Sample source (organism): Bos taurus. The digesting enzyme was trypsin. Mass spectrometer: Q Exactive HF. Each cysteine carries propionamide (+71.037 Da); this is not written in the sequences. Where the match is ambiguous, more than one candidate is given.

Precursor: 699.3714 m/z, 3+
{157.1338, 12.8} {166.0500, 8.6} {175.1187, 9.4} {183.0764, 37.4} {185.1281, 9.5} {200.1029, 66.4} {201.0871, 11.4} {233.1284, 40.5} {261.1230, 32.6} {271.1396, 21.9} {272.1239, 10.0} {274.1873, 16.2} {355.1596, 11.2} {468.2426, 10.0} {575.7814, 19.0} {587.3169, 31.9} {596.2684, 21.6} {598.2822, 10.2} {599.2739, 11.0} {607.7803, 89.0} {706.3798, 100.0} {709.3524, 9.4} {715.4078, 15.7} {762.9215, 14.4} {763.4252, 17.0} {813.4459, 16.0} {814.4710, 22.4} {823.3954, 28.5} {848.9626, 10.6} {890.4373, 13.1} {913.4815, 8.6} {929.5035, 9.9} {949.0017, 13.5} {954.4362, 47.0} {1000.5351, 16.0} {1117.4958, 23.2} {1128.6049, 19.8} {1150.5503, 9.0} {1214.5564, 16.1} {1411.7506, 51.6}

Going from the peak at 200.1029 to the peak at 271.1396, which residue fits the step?
The spacing comes out at 71.0367. That corresponds to alanine (A), residue mass 71.0371.

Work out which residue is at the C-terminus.
Arginine (R)

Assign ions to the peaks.
y1 175.1187; y2 274.1873; y5 587.3169; y6 715.4078; y7 814.4710; y8 929.5035; y9 1000.5351; y10 1128.6049; y13 1411.7506; y13^2+ 706.3798; y14^2+ 762.9215; y15^2+ 813.4459; y16^2+ 848.9626; y17^2+ 913.4815; y18^2+ 949.0017; b2 200.1029; b3 271.1396; b2-NH3 183.0764; int. AE 201.0871; int. AEA 272.1239; int. PSVQAD 598.2822; y14^2+ iso1 763.4252

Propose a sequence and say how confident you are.
AQAEATLPSVQADVKPSEVR - 99%
Another precursor seems to contribute: LAPYMNLSM(+15.99)SQK (2+, m/z 699.84): b2 185.1281; y5 596.2684; y6 709.3524; y7 823.3954; b8 890.4373; y8 954.4362; y9 1117.4958; y10 1214.5564